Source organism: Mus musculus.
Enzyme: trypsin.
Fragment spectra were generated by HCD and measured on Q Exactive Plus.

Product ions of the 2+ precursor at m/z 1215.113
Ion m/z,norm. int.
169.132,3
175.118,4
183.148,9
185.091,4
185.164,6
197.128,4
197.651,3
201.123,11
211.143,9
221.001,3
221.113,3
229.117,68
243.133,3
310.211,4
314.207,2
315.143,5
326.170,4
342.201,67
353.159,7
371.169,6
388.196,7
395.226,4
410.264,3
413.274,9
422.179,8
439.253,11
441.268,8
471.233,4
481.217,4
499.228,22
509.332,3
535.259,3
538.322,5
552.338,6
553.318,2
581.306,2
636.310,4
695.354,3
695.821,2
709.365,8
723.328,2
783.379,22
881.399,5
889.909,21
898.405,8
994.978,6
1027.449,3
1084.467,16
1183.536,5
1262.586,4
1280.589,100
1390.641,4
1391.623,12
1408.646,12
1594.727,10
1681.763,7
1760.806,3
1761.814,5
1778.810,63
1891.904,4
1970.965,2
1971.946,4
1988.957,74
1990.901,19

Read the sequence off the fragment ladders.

The precursor ion (m/z 1215.113, charge 2+) has a neutral mass of 2428.211 Da.

With water plus a proton (19.018) as the starting point, the y ladder from the C-terminus reads:
y1 175.118: +156.100 = R
y3 422.179: +247.061 = perhaps C(+57.02) + S (order unknown)
y4 535.259: +113.080 = L/I
y5 636.310: +101.051 = T
y6 783.379: +147.069 = F
y7 898.405: +115.026 = perhaps D
y8 1027.449: +129.044 = E
y9 1084.467: +57.018 = G
y10 1183.536: +99.069 = V
y11 1280.589: +97.053 = P
y12 1408.646: +128.057 = Q
y13 1594.727: +186.081 = W
y14 1681.763: +87.036 = S
y15 1778.810: +97.047 = P
y16 1891.904: +113.094 = L/I
y17 1988.957: +97.053 = P
From the final y ion to the whole peptide (MH+): 440.26 = a stretch of undetermined residues

b ions in order from the N-terminus, measured from a proton (1.007):
b2 229.117: +228.110 = perhaps D + L/I, or E + V, or M + P (order unknown)
b3 342.201: +113.084 = L/I
b4 441.268: +99.067 = V
b5 538.322: +97.054 = P

Reading, N- to C-terminus: [228.110 Da]LVPLPSWQPVGE[115.026 Da]FTL[247.061 Da]R (unresolved stretches are given as masses). I and L are not distinguished.

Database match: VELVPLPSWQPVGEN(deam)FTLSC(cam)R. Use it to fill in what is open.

- VE: calculated 228.111, observed 228.110
- N(deam): calculated 115.027, observed 115.026
- SC(cam): calculated 247.063, observed 247.061
Peptide mass: 2428.210 Da (calculated).

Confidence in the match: 0.99
Interpreted peaks:
ion	m/z
internal VP-CO	169.132
y1	175.118
internal PL-CO	183.148
internal PS	185.091
internal VP	197.128
a2	201.123
internal PL	211.143
b2	229.117
internal EL	243.133
internal LVP	310.211
a3	314.207
internal WQ	315.143
b3	342.201
internal PSW-H2O	353.159
internal PSW	371.169
internal PLPS	395.226
a4	413.274
y3	422.179
internal ELVP	439.253
b4	441.268
internal PSWQ	499.228
y4	535.259
b5	538.322
internal PLPSW	581.306
y5	636.310
y12-H2O 2+	695.821
internal PLPSWQ	709.365
y6	783.379
y15 2+	889.909
y7	898.405
y17 2+	994.978
y8	1027.449
y9	1084.467
y10	1183.536
y11-H2O	1262.586
y11	1280.589
y12-H2O	1390.641
y12-NH3	1391.623
y12	1408.646
y13	1594.727
y14	1681.763
y15-H2O	1760.806
y15-H2O M+1	1761.814
y15	1778.810
y16	1891.904
y17	1988.957